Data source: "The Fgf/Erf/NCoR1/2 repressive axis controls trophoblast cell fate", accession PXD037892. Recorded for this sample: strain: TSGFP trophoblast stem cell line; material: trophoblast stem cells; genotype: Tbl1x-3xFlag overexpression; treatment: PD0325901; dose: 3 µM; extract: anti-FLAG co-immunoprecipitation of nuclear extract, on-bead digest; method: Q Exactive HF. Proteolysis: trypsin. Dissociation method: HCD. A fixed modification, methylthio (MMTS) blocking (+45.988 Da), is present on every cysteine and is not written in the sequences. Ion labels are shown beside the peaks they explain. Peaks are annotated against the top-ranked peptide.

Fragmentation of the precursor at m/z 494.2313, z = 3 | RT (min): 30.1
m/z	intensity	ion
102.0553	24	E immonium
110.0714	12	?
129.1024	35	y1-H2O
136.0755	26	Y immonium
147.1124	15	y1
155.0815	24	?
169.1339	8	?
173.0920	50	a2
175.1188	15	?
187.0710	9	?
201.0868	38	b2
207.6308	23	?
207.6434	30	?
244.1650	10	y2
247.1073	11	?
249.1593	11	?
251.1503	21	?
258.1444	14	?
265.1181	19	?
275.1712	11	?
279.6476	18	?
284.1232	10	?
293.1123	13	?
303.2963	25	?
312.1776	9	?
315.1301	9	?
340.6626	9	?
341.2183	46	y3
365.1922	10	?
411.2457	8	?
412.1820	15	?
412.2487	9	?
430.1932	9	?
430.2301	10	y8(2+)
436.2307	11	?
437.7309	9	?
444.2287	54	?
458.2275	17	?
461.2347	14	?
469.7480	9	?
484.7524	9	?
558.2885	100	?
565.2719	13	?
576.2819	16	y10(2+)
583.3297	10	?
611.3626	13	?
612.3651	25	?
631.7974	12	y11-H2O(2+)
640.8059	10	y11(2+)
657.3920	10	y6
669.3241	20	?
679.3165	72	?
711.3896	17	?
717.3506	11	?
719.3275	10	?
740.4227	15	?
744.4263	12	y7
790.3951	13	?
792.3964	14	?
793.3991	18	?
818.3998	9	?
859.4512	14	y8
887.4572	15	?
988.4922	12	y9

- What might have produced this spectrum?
  1) AEEYEDSSTKPPK (secure)

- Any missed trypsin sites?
  No missed sites.